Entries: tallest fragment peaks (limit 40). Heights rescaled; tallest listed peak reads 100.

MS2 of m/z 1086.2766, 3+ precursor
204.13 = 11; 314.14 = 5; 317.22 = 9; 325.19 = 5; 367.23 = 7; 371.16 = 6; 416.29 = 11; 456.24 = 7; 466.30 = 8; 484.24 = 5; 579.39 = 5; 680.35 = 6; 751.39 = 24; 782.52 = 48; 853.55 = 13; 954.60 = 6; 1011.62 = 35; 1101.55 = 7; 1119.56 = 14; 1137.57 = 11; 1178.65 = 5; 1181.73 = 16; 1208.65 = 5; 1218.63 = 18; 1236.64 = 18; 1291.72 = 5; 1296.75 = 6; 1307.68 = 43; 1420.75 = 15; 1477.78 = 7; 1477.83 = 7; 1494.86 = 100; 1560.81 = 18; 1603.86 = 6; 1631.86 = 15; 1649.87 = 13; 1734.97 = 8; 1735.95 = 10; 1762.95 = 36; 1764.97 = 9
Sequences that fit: {"YRFGGVAPTTSVALGTALPTDGIGTAPGLVVIGK": 0.99}
Calculated monoisotopic mass: 3255.7867 Da; Mass error: +6.5 ppm; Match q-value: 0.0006; Organism: Candidatus Methylomirabilis; Measured neutral mass: 3255.808 Da
Labelled peaks:
* 204.13 = y2
* 314.14 = int(PTD)
* 317.22 = y3
* 325.19 = int(GVAP)
* 367.23 = int(PGLV)
* 371.16 = int(PTDG)
* 416.29 = y4
* 466.30 = int(PGLVV)
* 484.24 = int(PTDGI)
* 579.39 = int(PGLVVI)
* 680.35 = b6
* 751.39 = b7
* 782.52 = y8
* 853.55 = y9
* 954.60 = y10
* 1011.62 = y11
* 1119.56 = b11-H2O
* 1137.57 = b11
* 1181.73 = y13
* 1208.65 = a12
* 1218.63 = b12-H2O
* 1236.64 = b12
* 1296.75 = y14
* 1307.68 = b13
* 1420.75 = b14
* 1477.78 = b15
* 1477.83 = y16-NH3
* 1494.86 = y16
* 1560.81 = b16-H2O
* 1631.86 = b17-H2O
* 1649.87 = b17
* 1734.97 = a18
* 1762.95 = b18

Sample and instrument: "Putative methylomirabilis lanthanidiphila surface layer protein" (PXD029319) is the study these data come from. Organism(s): Candidatus Methylomirabilis lanthanidiphila. Experimental condition: material: enriched S-layer patches from bioreactor enrichment culture; medium: nitrite mineral medium with methane; extract: S-layer enrichment (SDS boiling, ultracentrifugation). Proteins were cut into peptides with trypsin. Mass spectrometer: Q Exactive.